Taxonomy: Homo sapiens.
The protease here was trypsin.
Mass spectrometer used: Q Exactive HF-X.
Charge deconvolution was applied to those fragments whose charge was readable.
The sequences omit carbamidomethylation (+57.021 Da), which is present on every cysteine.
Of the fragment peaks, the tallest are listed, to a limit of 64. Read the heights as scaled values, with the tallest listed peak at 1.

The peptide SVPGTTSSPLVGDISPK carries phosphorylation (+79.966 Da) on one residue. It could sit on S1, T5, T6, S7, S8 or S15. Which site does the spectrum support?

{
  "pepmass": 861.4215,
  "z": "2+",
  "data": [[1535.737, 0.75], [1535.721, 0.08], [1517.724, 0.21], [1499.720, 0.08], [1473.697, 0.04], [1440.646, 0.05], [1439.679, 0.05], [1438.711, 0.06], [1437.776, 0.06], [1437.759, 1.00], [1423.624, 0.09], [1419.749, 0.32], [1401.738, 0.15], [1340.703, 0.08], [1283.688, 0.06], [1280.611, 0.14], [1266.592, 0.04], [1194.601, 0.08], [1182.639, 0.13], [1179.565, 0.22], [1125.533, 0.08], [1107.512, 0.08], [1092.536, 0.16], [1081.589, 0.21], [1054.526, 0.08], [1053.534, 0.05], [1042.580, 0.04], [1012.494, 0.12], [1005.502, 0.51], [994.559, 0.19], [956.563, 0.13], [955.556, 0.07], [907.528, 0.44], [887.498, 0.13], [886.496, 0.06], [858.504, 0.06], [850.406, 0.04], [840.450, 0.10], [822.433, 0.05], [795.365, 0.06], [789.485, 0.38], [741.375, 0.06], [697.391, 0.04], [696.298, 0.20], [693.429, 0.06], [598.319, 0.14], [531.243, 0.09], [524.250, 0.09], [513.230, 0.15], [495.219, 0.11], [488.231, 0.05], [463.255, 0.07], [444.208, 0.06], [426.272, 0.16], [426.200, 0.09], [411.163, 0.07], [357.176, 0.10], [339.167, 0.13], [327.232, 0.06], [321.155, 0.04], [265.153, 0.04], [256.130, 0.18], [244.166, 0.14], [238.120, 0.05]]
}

The evidence from y(4) at 524.250, y(6) at 696.298 and y(9) at 1005.502 fits S15 and not S8. What is seen for y(6) at 696.298, y(9) at 1005.502 and y(10) at 1092.536 fits S15 and does not fit S7. The evidence from y(6) at 696.298, y(9) at 1005.502 and y(11) at 1179.565 fits S15 and not T6. The modified residue is S15: SVPGTTSSPLVGDIS(ph)PK.

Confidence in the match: confident, 99%
Annotated peaks:
  238.120 internal PGT-H2O
  244.166 y(2)
  256.130 internal PGT
  357.176 internal PGTT
  411.163 y(3)
  426.272 y(4)-H3PO4
  444.208 internal PGTTS
  524.250 y(4)
  531.243 internal PGTTSS
  598.319 y(6)-H3PO4
  696.298 y(6)
  697.391 y(7)-H3PO4
  795.365 y(7)
  907.528 y(9)-H3PO4
  994.559 y(10)-H3PO4
  1005.502 y(9)
  1081.589 y(11)-H3PO4
  1092.536 y(10)
  1179.565 y(11)
  1182.639 y(12)-H3PO4
  1280.611 y(12)
  1283.688 y(13)-H3PO4
  1340.703 y(14)-H3PO4
  1437.759 y(15)-H3PO4
  1517.724 y(15)-H2O
  1535.737 y(15)